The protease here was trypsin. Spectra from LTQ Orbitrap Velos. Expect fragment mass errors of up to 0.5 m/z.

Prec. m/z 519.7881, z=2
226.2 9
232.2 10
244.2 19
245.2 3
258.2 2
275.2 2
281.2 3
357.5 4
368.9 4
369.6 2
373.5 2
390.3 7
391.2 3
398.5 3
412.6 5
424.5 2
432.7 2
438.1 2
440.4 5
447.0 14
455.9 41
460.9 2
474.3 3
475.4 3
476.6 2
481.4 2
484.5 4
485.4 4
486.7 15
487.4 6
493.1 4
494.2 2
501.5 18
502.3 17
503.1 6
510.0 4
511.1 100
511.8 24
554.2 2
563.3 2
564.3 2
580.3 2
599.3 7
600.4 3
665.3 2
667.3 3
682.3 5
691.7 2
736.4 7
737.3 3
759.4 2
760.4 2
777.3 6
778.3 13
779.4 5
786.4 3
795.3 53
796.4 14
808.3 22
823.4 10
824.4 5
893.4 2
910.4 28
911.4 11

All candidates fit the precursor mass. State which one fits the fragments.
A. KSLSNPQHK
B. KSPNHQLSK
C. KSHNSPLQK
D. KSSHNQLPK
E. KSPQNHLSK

D

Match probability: 99%
Matched peaks:
- 244.2: y2+
- 275.2: a3+
- 455.9: y8++
- 511.1: precursor-H2O++
- 511.8: precursor-NH3++
- 554.2: b5+
- 599.3: y5+
- 600.4: y5+ isotope
- 665.3: b6-NH3+
- 682.3: b6+
- 736.4: y6+
- 737.3: y6+ isotope
- 777.3: b7-H2O+
- 778.3: b7-NH3+
- 779.4: b7-NH3+ isotope
- 795.3: b7+
- 796.4: b7+ isotope
- 823.4: y7+
- 824.4: y7+ isotope
- 893.4: y8-NH3+
- 910.4: y8+
- 911.4: y8+ isotope